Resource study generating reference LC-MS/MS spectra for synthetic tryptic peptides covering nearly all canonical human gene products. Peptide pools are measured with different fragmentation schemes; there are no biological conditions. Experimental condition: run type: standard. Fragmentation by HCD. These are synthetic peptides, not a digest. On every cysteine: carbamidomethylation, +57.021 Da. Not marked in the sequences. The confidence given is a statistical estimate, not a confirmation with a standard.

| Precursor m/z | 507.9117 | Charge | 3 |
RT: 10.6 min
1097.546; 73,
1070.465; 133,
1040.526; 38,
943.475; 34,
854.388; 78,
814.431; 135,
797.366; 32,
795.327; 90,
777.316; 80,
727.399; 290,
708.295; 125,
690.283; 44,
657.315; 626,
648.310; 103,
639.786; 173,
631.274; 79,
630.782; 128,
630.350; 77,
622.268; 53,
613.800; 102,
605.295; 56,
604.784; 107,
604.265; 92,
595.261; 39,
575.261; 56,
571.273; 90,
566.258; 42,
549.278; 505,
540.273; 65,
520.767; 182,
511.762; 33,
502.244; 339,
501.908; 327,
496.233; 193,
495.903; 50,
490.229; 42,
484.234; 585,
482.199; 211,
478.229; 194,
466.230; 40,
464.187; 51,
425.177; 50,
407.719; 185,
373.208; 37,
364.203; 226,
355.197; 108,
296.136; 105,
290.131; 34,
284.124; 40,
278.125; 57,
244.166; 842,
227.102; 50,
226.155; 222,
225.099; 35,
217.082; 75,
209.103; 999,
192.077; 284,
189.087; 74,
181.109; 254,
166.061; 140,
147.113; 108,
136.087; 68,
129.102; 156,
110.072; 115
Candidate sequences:
1. AHSEGPESPKEEPK	0.99
Modified residues: none; Calculated monoisotopic mass: 1520.7107 Da; Precursor mass error: +1.7 ppm; Intensity explained: 83%; Observed mass: 1520.713 Da; Order not shown by the fragments: K10-E11
Annotation: Imm-H 110.07 | y1-H2O+ 129.10 | y1+ 147.11 | a2+ 181.11 | internal SE-CO 189.09 | b2+ 209.10 | internal SE 217.08 | internal HS 225.10 | y2-H2O+ 226.16 | internal PE 227.10 | y2+ 244.17 | b3-H2O+ 278.13 | internal EGP 284.12 | b6++ 290.13 | b3+ 296.14 | y3-H2O+ 355.20 | y6++ 364.20 | y3+ 373.21 | y7++ 407.72 | b4+ 425.18 | b5-H2O+ 464.19 | b5+ 482.20 | y13+++ 484.23 | prec-H2O+++ 501.91 | prec-H2O+++ iso1 502.24 | y9-H2O++ 511.76 | y9++ 520.77 | y10-H2O++ 540.27 | y10++ 549.28 | b11-H2O++ 566.26 | b11++ 575.26 | y11++ 613.80 | y5+ 630.35 | b12-H2O++ 630.78 | b12-NH3++ 631.27 | b12++ 639.79 | y12-H2O++ 648.31 | y12++ 657.32 | b7-H2O+ 690.28 | b7+ 708.30 | y6+ 727.40 | b8-H2O+ 777.32 | b8+ 795.33 | y7+ 814.43 | y8+ 943.48 | y9+ 1040.53 | y10+ 1097.55